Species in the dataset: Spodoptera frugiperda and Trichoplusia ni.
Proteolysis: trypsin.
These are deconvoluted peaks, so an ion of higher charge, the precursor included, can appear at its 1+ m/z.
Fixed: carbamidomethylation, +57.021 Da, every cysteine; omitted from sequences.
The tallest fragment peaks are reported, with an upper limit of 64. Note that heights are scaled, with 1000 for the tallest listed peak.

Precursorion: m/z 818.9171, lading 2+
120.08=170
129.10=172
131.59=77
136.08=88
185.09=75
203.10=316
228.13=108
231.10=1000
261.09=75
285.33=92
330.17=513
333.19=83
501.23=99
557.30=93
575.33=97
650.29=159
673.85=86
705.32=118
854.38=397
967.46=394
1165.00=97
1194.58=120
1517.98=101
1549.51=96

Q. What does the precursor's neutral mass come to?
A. First m/z − 1.00728, then × 2: 1635.820 Da.

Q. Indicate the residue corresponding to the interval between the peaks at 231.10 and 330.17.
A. The gap is 99.07, which matches valine (V), residue mass 99.07.

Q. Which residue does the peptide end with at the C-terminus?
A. M, that is, methionine.

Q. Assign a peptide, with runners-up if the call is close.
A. TEVLNLLGFKQDEM (near certain)

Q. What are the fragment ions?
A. y5 at 650.29, y7 at 854.38, y8 at 967.46, y10 at 1194.58, b2 at 231.10, b3 at 330.17, b5 at 557.30, y2-H2O at 261.09, a2 at 203.10, internal LN at 228.13, internal GFK at 333.19, internal KQDE at 501.23, immonium F at 120.08

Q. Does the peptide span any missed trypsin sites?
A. missed=1; after K10.